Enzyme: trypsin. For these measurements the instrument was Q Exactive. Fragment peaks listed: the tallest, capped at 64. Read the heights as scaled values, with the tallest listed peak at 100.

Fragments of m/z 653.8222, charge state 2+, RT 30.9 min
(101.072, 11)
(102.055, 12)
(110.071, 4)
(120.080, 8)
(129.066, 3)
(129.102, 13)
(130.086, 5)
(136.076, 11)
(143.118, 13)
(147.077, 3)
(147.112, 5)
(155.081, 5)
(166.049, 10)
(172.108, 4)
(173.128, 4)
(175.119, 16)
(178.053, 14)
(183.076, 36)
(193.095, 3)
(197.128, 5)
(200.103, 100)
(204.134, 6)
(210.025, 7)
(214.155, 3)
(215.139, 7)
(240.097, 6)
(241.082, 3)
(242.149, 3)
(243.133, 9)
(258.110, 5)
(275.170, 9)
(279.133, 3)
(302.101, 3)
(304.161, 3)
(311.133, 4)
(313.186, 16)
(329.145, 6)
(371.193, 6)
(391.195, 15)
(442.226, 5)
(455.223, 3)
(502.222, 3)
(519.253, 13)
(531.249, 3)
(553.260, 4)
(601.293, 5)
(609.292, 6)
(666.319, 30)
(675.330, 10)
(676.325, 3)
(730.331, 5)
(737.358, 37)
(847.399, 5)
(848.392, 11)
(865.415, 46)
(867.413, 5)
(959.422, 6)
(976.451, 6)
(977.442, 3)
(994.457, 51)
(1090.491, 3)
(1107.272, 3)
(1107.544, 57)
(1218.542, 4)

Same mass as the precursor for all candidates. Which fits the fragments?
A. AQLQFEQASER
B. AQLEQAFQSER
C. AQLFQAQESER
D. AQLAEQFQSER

B (AQLEQAFQSER).

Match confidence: 0.99
Ions assigned: y1 at 175.12, y2 at 304.16, y3 at 391.20, y4 at 519.25, y5 at 666.32, y6 at 737.36, y7 at 865.42, y8 at 994.46, y9 at 1107.54, b2 at 200.10, b3 at 313.19, b4 at 442.23, y4-NH3 at 502.22, y7-H2O at 847.40, y7-NH3 at 848.39, y8-H2O at 976.45, b2-NH3 at 183.08, b5-NH3 at 553.26, a2 at 172.11, int QL-CO at 214.16, int LE-CO at 215.14, int EQ-H2O at 240.10, int QL at 242.15, int LE at 243.13, int EQ at 258.11, int EQA-H2O at 311.13, int EQA at 329.15, int QLE at 371.19, immonium Q at 101.07, immonium E at 102.06, immonium F at 120.08